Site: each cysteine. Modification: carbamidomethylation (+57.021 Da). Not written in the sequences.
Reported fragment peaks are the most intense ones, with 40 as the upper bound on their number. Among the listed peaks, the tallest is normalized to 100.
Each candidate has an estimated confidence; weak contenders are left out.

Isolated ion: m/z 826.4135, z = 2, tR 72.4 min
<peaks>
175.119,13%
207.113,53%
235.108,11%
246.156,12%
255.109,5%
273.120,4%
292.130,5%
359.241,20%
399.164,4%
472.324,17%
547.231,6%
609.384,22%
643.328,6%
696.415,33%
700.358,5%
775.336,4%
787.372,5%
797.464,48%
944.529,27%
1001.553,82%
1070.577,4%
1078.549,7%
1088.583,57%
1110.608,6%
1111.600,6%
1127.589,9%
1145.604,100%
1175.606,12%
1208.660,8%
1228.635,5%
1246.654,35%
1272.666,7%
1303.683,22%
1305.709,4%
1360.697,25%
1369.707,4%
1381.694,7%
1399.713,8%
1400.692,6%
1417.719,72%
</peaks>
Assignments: 175.119 (y1+), 207.113 (a2+), 235.108 (b2+), 246.156 (y2+), 273.120 (internal GGGT), 292.130 (b3+), 359.241 (y3+), 472.324 (y4+), 609.384 (y5+), 696.415 (y6+), 700.358 (y15-H2O++), 797.464 (y7+), 944.529 (y8+), 1001.553 (y9+), 1070.577 (y10-H2O+), 1088.583 (y10+), 1127.589 (y11-H2O+), 1145.604 (y11+), 1228.635 (y12-H2O+), 1246.654 (y12+), 1303.683 (y13+), 1360.697 (y14+), 1399.713 (y15-H2O+), 1400.692 (y15-NH3+), 1417.719 (y15+)
Likeliest peptide: SFGGGTGSGFTSHLLAR
Estimated probability: 99%
PTMs: none
Error: +0.6 ppm
Bond coverage: 15 of 16
Protein match: Tubulin alpha chain (g.28704, A0A1B6G5S4)
Position in protein: 142-158
Neutral mass: 1650.812 Da
Order not fixed by the main ion series: S1-F2

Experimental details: The sample was digested using trypsin. Instrument = Orbitrap Fusion Lumos.